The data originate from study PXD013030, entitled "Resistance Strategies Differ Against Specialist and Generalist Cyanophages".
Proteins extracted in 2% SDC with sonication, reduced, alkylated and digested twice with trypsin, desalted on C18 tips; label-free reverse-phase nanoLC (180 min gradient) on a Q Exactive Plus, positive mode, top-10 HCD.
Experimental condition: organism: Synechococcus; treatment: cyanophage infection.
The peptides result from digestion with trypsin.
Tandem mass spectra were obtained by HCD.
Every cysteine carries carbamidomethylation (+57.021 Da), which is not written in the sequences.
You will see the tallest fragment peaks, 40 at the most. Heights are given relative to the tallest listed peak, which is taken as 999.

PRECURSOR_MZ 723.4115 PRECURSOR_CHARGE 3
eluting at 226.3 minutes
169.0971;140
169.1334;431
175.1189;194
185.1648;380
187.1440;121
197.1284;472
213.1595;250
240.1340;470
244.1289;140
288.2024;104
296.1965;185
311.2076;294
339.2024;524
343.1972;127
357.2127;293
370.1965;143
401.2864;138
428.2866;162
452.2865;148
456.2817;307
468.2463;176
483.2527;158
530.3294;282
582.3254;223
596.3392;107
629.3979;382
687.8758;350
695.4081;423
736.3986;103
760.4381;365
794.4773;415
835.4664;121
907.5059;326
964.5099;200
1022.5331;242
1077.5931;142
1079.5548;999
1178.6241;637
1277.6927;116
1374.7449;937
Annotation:
- 175.1189: y1 +R
- 288.2024: y2 +L
- 401.2864: y3 +L
- 530.3294: y4 +E
- 629.3979: y5 +V
- 760.4381: y6 +M
- 907.5059: y7 +F
- 1022.5331: y8 +D
- 1079.5548: y9 +G
- 1178.6241: y10 +V
- 1277.6927: y11 +V
- 1374.7449: y12 +P
- 687.8758: y12++
- 213.1595: b2 +IV
- 357.2127: b4 +SG
- 456.2817: b5 +V
- 695.4081: b8 +PAA
- 794.4773: b9 +V
- 339.2024: b4-H2O
- 185.1648: a2
- 428.2866: a5
- 169.0971: int. PA
- 169.1334: int. VP-CO
- 197.1284: int. VP
- 240.1340: int. PAA
- 244.1289: int. VSG
- 296.1965: int. VPV
- 343.1972: int. VSGV
- 468.2463: int. PVVGD
Ranked matches:
1. IVSGVPAAVPVVGDFMVELLR, 99%
Modified residues: none
Molecular formula: C100H166N24O27S
Precursor mass error: +2.4 ppm
Share of listed intensity explained: 85%
Bonds covered: 16 of 20
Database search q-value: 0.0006
Residues whose order the peaks leave open: I1-V2, S3-G4, P6-A8